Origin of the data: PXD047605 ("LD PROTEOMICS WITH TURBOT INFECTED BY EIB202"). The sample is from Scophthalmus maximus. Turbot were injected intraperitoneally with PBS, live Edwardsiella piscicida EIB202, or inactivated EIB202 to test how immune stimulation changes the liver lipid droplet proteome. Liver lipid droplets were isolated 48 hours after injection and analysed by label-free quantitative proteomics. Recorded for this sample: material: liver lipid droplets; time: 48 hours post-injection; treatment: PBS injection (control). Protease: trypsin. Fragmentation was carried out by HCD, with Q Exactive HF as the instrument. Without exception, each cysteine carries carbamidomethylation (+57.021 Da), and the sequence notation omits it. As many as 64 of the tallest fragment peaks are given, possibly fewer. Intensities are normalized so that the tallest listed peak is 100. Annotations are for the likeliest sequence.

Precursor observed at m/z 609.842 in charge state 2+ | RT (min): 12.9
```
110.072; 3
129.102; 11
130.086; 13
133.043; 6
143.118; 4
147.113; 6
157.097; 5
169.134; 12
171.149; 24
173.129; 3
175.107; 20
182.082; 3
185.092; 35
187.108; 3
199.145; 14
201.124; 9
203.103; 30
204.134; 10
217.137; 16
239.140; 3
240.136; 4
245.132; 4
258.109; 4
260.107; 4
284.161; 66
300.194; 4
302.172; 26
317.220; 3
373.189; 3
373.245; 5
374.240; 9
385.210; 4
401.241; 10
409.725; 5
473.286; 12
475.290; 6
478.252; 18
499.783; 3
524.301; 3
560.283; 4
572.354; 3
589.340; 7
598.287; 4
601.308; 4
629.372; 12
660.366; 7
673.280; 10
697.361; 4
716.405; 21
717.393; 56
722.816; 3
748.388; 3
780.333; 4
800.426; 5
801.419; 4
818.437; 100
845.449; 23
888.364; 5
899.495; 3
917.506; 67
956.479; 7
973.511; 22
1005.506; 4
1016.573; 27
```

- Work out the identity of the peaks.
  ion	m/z
y1 +K	147.113
y2 +G	204.134
y3 +I	317.220
y4 +G	374.240
y5 +T	475.290
y7 +AN	660.366
y8 +G	717.393
y9 +T	818.437
y9++	409.725
y10 +V	917.506
y11 +V	1016.573
b2 +TT	203.103
b3 +V	302.172
b4 +V	401.241
y1-H2O	129.102
y1-NH3	130.086
y2-NH3	187.108
y3-NH3	300.194
y9-H2O	800.426
y9-NH3	801.419
y10-H2O	899.495
y11-H2O++	499.783
b2-H2O	185.092
b3-H2O	284.161
a2	175.107
a4	373.245
VV-CO internal	171.149
TV-CO internal	173.129
VV internal	199.145
TV internal	201.124

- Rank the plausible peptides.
  TTVVTGANTGIGK
ID confidence: 90%